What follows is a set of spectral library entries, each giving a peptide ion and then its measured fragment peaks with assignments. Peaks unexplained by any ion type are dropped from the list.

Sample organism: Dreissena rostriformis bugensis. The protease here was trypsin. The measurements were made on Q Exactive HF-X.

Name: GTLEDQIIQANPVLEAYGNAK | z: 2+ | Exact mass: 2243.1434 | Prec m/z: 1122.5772
m/z,Intensität,Zuordnung
129.1023,320,y1-H2O+
136.0756,232,imm(Y)
147.1125,185,y1+
201.1234,192,y2-NH3+
254.1511,266,b3-H2O+
272.1595,173,b3+
342.1990,147,int VLE
373.1354,284,int EDQ
383.1907,206,b4-H2O+
389.2151,346,y4+
401.2032,182,b4+
439.2559,164,int PVLE
486.2168,263,int LEDQ
552.2768,659,y5+
623.3144,693,y6+
644.2914,328,b6+
739.3592,476,b7-H2O+
752.3527,497,y7+
757.3614,292,b7+
852.4448,169,b8-H2O+
865.4445,486,y8+
1061.5654,999,y10+
1175.6033,498,y11+
1246.6365,302,y12+
1357.6863,241,y13-NH3+
1374.6808,477,y13+
1487.7854,312,y14+
Estimated confidence: 0.98